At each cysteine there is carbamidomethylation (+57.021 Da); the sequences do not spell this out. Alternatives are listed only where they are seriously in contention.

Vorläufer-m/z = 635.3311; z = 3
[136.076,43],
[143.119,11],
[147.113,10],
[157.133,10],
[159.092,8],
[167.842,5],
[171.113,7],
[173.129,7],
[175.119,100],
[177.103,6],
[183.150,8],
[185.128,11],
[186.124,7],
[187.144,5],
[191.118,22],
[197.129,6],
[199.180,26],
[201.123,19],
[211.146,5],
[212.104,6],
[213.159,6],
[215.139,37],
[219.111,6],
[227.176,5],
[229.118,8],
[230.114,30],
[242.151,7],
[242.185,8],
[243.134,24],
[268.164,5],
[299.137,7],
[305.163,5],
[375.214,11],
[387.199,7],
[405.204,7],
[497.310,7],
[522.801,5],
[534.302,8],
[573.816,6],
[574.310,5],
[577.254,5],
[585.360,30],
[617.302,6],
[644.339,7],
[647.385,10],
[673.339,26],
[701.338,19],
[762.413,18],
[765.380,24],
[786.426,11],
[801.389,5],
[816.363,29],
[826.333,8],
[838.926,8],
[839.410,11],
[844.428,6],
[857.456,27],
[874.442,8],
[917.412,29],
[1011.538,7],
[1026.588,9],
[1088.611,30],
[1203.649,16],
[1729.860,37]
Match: AFRGPGDDTIALFRPDR
Confidence in the match: probable, 90%
Chemical formula: C84H130N26O25; Monoisotopic mass: 1902.9700 Da; Error: +0.7 ppm; Share of listed intensity explained: 51%; Bonds covered: 7 of 16; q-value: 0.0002; Source protein: Branched-chain-amino-acid aminotransferase (BJF96_g6365, A0A444RRT8); Position in protein: 71-87; Taxon: Verticillium dahliae
Peak annotations: y1 (175.119) | y3 (387.199) | y9 (1088.611) | y10 (1203.649) | y14++ (765.380) | b2 (219.111) | b3 (375.214) | b7 (701.338) | b8 (816.363) | b9 (917.412) | b16 (1729.860) | y5-NH3 (673.339) | y6-NH3 (786.426) | y7-NH3 (857.456) | a2 (191.118) | int(IA-CO) (157.133) | int(IA) (185.128) | int(TI-CO) (187.144) | int(TI-H2O) (197.129) | int(GPG) (212.104) | int(TI) (215.139)

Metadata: Organism of origin: Verticillium dahliae JR2. Sample conditions: strain: JR2; material: mycelium; medium: potato dextrose medium; time: 72 h growth; extract: GFP-Trap affinity pull-down. The peptides result from digestion with trypsin. Measured on Q Exactive HF. Charge deconvolution was applied to those fragments whose charge was readable.